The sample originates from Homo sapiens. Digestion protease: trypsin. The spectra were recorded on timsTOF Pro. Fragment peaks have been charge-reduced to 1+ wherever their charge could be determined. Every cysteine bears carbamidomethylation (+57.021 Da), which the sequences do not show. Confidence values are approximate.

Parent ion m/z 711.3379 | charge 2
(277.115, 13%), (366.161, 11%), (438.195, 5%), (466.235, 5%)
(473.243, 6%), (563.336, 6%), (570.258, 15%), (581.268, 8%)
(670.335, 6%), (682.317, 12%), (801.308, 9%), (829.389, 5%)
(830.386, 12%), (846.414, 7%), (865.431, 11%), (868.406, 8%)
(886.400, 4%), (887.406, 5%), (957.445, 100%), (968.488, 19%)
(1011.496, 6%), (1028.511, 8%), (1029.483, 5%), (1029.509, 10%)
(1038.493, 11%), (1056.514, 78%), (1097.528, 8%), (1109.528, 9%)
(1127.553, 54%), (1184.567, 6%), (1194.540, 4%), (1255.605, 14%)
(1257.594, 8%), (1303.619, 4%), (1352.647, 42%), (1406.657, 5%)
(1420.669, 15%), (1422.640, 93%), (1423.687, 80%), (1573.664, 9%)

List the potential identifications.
{"GLSEGHTFQVAEF": "confident, 99%"}

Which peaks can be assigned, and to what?
m/z 957.445: b9
m/z 1056.514: b10
m/z 1127.553: b11
m/z 277.115: y2-H2O
m/z 682.317: b7
m/z 1038.493: b10-H2O
m/z 581.268: b6
m/z 829.389: b8

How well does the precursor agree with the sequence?
theoretical_mz=711.3384; error=-0.7 ppm.

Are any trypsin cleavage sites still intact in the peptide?
None present.

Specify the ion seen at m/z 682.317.
For m/z 682.317, the assignment is b7: the first 7 residues (GLSEGHT), charge 1+.